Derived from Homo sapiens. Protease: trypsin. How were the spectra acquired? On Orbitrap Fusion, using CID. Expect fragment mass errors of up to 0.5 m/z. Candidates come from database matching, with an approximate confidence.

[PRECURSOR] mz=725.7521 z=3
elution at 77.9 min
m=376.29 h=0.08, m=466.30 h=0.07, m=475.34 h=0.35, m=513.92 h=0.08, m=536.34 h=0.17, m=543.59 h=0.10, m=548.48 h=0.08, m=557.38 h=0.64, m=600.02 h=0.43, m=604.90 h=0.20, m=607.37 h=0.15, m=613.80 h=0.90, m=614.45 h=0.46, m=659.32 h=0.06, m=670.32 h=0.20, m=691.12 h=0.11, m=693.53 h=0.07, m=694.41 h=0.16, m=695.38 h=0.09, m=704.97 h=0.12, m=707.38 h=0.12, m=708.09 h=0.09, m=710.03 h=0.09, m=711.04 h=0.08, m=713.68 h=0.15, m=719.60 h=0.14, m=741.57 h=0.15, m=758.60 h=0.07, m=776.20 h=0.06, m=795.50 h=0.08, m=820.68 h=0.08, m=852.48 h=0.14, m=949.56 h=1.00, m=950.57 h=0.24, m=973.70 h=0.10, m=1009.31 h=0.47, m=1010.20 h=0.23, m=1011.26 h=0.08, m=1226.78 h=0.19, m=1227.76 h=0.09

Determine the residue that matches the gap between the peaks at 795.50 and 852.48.
A gap of 56.98 fits glycine (G), residue mass 57.02.

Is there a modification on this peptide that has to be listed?
Yep: a TMT 6/10/11-plex tag on the N-terminus, a TMT 6/10/11-plex tag on K3, carbamidomethylation on C14 and a TMT 6/10/11-plex tag on K15.

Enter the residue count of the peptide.
15 residues long.

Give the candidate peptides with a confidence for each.
(tmt)-GPK(tmt)PTSSLPGTSAC(cam)K(tmt)
Estimated probability: 99%

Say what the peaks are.
- 376.29: y1
- 466.30: y7-H2O++
- 475.34: y7++
- 513.92: b6++
- 536.34: y2
- 548.48: b7-H2O++
- 557.38: b7++
- 604.90: b8-H2O++
- 607.37: y3
- 613.80: b8++
- 691.12: b10++
- 694.41: y4
- 695.38: y4 M+1
- 741.57: b3 or b11++
- 776.20: b12-H2O++
- 795.50: y5
- 820.68: b13++
- 852.48: y6
- 949.56: y7
- 950.57: y7 M+1
- 1226.78: b8
- 1227.76: b8 M+1